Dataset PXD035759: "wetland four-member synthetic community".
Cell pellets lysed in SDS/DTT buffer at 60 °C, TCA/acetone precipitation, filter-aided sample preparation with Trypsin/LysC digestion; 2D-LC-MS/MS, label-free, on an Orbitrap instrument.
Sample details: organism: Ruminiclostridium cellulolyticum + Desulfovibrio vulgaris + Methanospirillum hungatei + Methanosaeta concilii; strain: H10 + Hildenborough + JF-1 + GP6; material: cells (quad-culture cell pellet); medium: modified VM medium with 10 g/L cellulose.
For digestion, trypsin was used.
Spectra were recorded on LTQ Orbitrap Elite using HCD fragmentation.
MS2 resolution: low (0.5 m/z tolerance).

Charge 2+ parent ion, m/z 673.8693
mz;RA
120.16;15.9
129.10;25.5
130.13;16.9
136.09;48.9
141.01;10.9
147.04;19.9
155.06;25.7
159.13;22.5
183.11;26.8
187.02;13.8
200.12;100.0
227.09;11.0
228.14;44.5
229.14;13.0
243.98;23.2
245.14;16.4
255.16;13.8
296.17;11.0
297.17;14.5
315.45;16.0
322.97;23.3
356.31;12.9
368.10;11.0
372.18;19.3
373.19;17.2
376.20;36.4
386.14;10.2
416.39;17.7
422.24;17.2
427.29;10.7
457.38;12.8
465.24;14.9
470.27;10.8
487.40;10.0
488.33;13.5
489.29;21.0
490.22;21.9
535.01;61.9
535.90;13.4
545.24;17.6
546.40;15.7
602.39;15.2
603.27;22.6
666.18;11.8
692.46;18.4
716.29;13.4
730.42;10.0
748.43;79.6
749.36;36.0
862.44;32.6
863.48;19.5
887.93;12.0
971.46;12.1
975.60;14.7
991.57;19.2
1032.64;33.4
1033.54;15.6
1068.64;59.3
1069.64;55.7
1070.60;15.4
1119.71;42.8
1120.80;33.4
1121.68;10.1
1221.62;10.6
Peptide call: GAVSGLNPYDLIK
Reliability: very high
Also possible: -
Molecular formula: C61H99N15O19
Calculated mass: 1345.7242 Da
Precursor mass error: -0.1 ppm
Explained intensity: 43%
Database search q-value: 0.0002
From protein: Carbohydrate-binding family 9 (Ccel_3463, B8I288)
Organism: Ruminiclostridium cellulolyticum
Peak labels: y1 147.04; y4 488.33; y6 748.43; y7 862.44; y8 975.60; y9 1032.64; y10 1119.71; b2 129.10; b3 228.14; b5 372.18; y3-NH3 356.31; y4-H2O 470.27; y6-H2O 730.42; b4-H2O 297.17; a3 200.12; imm(Y) 136.09; y6 iso1 749.36; y7 iso1 863.48; y9 iso1 1033.54; y10 iso1 1120.80